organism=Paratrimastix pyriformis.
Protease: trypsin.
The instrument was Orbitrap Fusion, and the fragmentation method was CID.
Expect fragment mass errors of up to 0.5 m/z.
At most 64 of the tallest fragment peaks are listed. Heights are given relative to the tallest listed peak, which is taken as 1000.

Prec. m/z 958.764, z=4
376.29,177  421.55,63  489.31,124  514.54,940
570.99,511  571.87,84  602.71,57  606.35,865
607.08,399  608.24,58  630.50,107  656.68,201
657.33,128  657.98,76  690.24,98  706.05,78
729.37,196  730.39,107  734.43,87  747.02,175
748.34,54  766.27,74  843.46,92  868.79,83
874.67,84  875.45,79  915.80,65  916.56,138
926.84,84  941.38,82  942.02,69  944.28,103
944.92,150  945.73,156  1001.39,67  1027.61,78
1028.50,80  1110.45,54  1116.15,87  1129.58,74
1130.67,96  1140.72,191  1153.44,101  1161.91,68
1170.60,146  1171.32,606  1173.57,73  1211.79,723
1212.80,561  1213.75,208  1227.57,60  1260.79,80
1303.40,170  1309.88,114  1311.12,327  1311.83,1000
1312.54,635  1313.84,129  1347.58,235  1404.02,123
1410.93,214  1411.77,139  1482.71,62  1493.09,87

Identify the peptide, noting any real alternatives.
(+229.16)-LSEAVLNALAPALPELLGGSC(+57.02)DVTPSTC(+57.02)NYLK(+229.16)
Confidence: 0.99
Next best: -

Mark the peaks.
y1 = 376.29 | y2 = 489.31 | y6^2+ or b8^2+ = 514.54 | b9^2+ = 570.99 | y8^2+ or b10^2+ = 606.35 | b4 = 630.50 | b5 = 729.37 | b5 isotope = 730.39 | b13^2+ = 747.02 | b16^2+ = 916.56 | b9 = 1140.72 | y19^2+ = 1170.60 | b10 or y8 = 1211.79 | b23^2+ = 1260.79 | y22^2+ or b24^2+ = 1311.12 | y9 = 1312.54 | y10 = 1411.77

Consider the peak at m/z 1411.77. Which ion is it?
m/z 1411.77 = y10; the last 10 residues (VTPSTCNYLK), charge 1+.

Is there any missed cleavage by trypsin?
No missed sites.

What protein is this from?
transketolase (PAPYR_458, A0ABQ8UYJ8), residues 537 to 568.

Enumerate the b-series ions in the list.
b4, b5, b9, b13, b16 and b23.